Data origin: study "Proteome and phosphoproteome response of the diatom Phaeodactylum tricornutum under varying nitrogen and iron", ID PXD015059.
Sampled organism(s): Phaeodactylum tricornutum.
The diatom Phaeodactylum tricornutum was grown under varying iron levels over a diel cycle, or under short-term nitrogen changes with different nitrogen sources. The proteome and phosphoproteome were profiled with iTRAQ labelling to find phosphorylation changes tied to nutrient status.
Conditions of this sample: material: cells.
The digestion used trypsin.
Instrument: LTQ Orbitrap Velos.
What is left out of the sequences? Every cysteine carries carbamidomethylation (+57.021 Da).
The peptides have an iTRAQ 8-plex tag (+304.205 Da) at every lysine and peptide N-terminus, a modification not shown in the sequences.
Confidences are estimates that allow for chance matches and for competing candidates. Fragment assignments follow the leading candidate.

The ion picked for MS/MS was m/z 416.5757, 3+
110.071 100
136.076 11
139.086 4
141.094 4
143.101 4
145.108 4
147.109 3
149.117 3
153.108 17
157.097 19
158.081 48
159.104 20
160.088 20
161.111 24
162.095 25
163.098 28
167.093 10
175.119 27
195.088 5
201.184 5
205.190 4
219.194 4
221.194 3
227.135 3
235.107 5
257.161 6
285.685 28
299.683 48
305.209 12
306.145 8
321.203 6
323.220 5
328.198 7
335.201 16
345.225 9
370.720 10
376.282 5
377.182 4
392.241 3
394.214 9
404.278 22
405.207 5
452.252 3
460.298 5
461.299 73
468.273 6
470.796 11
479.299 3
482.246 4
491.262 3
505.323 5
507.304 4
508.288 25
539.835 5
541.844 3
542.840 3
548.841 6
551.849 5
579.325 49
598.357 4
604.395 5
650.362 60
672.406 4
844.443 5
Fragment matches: 110.071 [imm H], 136.076 [imm Y], 167.093 [int. GH-CO], 175.119 [y1], 195.088 [int. GH], 235.107 [int. AY], 257.161 [y2-NH3], 299.683 [b3^2], 306.145 [int. AAY], 328.198 [y3-NH3], 335.201 [b4^2], 345.225 [y3], 370.720 [b5^2], 376.282 [a1], 377.182 [int. AAYA], 394.214 [y7^2], 404.278 [b1], 452.252 [b6^2], 461.299 [b2], 491.262 [y4-NH3], 508.288 [y4], 579.325 [y5], 598.357 [b3], 650.362 [y6], 844.443 [y8]
Proposed sequence: VGHAAYAVR, very high, 99%
PTMs: only the fixed ones
Elemental formula: C49[13C]7H90N17[15N]O14
Calculated mass: 1246.7089 Da
Bond coverage: 7 of 8
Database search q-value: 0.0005
Protein: Cleavage and polyadenylation specificity factor subunit 2 (PHATRDRAFT_52285, B7G4U2)
Observed mass: 1246.705 Da
Residues the ladder does not order: A7-V8